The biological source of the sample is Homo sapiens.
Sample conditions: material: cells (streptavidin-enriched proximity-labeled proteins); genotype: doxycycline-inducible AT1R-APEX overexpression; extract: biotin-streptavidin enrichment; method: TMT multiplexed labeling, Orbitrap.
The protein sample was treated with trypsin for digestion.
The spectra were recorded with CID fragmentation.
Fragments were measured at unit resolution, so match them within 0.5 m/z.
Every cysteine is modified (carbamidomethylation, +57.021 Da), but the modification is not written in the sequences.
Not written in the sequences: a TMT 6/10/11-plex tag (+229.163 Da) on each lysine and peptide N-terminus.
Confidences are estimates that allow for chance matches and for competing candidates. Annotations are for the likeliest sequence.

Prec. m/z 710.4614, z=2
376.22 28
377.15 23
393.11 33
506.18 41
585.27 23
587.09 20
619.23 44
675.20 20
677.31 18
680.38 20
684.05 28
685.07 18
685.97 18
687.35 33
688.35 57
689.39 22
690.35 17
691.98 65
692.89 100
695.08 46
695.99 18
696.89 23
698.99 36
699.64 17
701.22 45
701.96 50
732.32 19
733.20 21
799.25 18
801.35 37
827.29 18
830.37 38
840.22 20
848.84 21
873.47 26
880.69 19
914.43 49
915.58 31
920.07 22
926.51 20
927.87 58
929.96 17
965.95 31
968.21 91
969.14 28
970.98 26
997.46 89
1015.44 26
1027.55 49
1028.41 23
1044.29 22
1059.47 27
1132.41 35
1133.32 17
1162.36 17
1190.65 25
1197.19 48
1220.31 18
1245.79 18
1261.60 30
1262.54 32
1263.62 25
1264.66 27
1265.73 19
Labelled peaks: {"b1": 393.11, "b2": 506.18, "b3": 619.23, "y6": 688.35, "y6 isotope": 689.39, "parent-H2O++": 701.22, "b4": 732.32, "y7": 801.35, "y8": 914.43, "y8 isotope": 915.58, "b7-H2O": 1015.44, "y9": 1027.55, "y9 isotope": 1028.41, "b9": 1245.79}
Putative peptide: YLLLTSIVLR
Estimated confidence: confident
Modifications: only the fixed ones
Monoisotopic mass: 1418.9064 Da
Share of listed intensity explained: 24%
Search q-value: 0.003
Protein's organism: Homo sapiens
Precursor neutral mass: 1418.908 Da
Order not shown by the fragments: T5-L9